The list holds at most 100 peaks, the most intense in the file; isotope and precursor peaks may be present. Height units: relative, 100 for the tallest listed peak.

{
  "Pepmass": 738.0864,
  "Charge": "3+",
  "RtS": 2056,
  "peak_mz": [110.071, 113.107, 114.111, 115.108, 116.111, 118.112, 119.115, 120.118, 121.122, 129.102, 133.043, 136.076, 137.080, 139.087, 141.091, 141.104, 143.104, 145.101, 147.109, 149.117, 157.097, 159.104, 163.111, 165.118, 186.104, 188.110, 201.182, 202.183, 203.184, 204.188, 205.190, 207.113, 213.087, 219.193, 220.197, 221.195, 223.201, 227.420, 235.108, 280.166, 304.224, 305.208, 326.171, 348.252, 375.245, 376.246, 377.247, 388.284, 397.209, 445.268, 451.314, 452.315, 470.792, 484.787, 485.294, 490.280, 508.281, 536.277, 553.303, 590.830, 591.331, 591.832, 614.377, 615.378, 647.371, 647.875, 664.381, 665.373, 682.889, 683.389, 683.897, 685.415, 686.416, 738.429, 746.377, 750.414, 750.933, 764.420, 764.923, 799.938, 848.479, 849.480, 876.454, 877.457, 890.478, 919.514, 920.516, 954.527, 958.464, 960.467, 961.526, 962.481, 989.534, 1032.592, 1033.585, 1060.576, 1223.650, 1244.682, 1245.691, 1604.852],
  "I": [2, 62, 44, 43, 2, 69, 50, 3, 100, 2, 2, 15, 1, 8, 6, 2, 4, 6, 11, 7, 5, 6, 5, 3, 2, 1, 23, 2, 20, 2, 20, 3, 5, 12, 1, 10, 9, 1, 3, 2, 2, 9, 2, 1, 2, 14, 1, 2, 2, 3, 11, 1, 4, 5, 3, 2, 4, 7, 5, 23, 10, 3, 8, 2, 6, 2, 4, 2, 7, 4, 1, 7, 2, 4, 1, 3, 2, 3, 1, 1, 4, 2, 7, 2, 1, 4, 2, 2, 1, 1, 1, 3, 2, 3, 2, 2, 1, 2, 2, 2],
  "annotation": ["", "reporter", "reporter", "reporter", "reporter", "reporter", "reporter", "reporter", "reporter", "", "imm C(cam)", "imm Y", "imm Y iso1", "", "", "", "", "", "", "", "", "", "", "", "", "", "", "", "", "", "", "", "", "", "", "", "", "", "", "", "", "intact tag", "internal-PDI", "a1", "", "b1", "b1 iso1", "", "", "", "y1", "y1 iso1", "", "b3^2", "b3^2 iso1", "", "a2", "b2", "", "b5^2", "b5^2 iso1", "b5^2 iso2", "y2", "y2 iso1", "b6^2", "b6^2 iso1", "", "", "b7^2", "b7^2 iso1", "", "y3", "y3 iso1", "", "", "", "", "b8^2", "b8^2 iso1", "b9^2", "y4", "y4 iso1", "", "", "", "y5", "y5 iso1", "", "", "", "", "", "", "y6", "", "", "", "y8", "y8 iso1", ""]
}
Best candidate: (itraq8)-AC(cam)K(itraq8)PDIAYAYK(itraq8)
How sure: 99%
Competing matches: nothing close
Modifications: an iTRAQ 8-plex tag on the N-terminus, carbamidomethylation on C2, an iTRAQ 8-plex tag on K3 and an iTRAQ 8-plex tag on K11
Elemental formula: C80[13C]21H162N23[15N]3O26S
Error: -5.2 ppm
Explained intensity: 69%
Bond coverage: 9 of 10
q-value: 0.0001
Observed mass: 2211.237 Da
Residues whose order the peaks leave open: P4-D5

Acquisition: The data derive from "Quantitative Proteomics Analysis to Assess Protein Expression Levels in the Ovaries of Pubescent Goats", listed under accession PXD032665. Sample organism: Capra hircus. The sample: strain: Anhui white goat; material: ovary; itraq mix: prepubertal and pubertal ovaries. The sample was digested using trypsin. For these measurements the instrument was Q Exactive HF.